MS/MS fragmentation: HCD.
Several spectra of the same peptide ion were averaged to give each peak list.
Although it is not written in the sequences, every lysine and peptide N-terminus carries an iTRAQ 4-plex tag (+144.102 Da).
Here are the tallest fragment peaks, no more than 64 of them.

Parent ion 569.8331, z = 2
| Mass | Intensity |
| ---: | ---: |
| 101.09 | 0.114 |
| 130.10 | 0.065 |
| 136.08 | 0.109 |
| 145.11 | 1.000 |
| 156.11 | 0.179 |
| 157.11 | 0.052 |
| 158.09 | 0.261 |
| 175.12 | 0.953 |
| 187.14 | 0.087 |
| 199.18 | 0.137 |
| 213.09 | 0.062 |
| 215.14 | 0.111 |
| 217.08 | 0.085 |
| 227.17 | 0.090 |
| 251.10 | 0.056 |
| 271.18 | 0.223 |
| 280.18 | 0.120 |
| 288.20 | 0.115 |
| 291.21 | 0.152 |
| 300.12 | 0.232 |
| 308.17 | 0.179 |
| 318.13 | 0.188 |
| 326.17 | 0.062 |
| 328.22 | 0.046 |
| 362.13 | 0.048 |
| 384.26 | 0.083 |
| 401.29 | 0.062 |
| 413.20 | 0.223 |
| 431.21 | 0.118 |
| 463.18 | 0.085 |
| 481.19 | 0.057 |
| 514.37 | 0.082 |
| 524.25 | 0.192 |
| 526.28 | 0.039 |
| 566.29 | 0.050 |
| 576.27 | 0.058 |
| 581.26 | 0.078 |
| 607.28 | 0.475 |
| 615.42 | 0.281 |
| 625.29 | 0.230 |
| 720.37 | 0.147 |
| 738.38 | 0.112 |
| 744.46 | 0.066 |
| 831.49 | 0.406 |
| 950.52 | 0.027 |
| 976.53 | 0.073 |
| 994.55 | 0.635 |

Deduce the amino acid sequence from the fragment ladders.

In neutral form, the 2+ precursor at m/z 569.8331 has a mass of 1137.652 Da.

The y ions, taken from the C-terminus, build up from water plus a proton (19.018):
y1 175.12: +156.10 = R
y2 288.20: +113.08 = L/I
y3 401.29: +113.09 = L/I
y4 514.37: +113.08 = L/I
y5 615.42: +101.05 = T
y6 744.46: +129.04 = E
y7 831.49: +87.03 = S
Last y -> MH+ (whole peptide): 307.17 = Y with the terminal +144.10

b series, N-terminal residue first, counted from a proton (1.007):
b1 308.17: +307.16 = Y with the terminal +144.10
b3 524.25: +216.08 = possibly C + L/I, or D + T, or E + S
b4 625.29: +101.04 = T
b5 738.38: +113.09 = L/I
Going from the last b ion to the whole peptide (MH+ minus water): 382.27 = a gap, not read here

This spectrum was matched to YSETLILR, which has a computed mass of 1137.652 Da. Note that the steps do not separate L from I.

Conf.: 99%
Peak assignments: 175.12 -> y1+, 288.20 -> y2+, 401.29 -> y3+, 514.37 -> y4+, 615.42 -> y5+, 744.46 -> y6+, 831.49 -> y7+, 308.17 -> b1+, 524.25 -> b3+, 625.29 -> b4+, 738.38 -> b5+, 157.11 -> y1-H2O+, 158.09 -> y1-NH3+, 271.18 -> y2-NH3+, 384.26 -> y3-NH3+, 607.28 -> b4-H2O+, 720.37 -> b5-H2O+, 280.18 -> a1+, 187.14 -> int TL-CO, 199.18 -> int LI-CO, 215.14 -> int TL, 217.08 -> int SE, 227.17 -> int LI, 300.12 -> int SET-H2O, 318.13 -> int SET, 328.22 -> int TLI, 431.21 -> int SETL, 136.08 -> imm Y, 145.11 -> tag ion